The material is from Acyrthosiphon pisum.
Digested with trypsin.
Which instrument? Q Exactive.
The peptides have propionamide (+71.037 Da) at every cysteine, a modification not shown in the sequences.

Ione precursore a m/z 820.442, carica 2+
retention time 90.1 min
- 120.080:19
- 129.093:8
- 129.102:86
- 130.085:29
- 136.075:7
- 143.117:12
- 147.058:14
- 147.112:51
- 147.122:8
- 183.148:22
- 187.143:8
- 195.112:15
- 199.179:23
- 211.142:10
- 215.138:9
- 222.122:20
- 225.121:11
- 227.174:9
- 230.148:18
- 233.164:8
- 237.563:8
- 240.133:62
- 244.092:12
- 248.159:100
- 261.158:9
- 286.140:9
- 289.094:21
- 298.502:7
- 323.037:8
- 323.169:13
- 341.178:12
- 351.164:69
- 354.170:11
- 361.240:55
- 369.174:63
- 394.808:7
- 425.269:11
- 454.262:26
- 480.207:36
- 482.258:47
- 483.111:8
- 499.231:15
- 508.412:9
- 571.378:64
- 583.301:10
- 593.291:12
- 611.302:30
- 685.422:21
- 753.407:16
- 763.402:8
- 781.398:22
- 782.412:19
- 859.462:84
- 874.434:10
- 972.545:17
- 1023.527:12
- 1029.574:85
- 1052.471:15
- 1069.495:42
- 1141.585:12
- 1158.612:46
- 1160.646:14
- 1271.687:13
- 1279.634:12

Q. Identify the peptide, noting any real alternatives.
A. [Gln->pyro-Glu]-QKELEGICNPIITK (confidence 99%)

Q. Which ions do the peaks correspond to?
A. y1-H2O = 129.102, y1-NH3 = 130.085, y1 = 147.112, internal PI-CO = 183.148, internal IT-CO = 187.143, internal II-CO = 199.179, internal PI = 211.142, internal IT = 215.138, b2-H2O = 222.122, internal II = 227.174, y2-H2O = 230.148, b2 = 240.133, y2 = 248.159, internal CN = 289.094, a3 = 341.178, b3-H2O = 351.164, y3 = 361.240, b3 = 369.174, a4 = 454.262, b4 = 482.258, internal ICNP = 499.231, y5 = 571.378, b5-H2O = 593.291, b5 = 611.302, y6 = 685.422, a7 = 753.407, b7-H2O = 763.402, b7 = 781.398, y7 = 859.462, y8 = 972.545, y9 = 1029.574, b9-NH3 = 1052.471, b9 = 1069.495, y10-NH3 = 1141.585, y10 = 1158.612, y11 = 1271.687, b11 = 1279.634

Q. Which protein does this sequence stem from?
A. Heat shock 70 kDa protein cognate 4 (A0A8R2A6W2), residues 597 to 610 (not unique: other genes encoding it, 1).

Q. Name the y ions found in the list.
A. y1, y2, y3, y5, y6, y7, y8, y9, y10 and y11.

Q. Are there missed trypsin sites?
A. 1 in total, after K2.

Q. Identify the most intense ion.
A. m/z 248.159 is labelled y2, which refers to the last 2 residues (TK), charge 1+.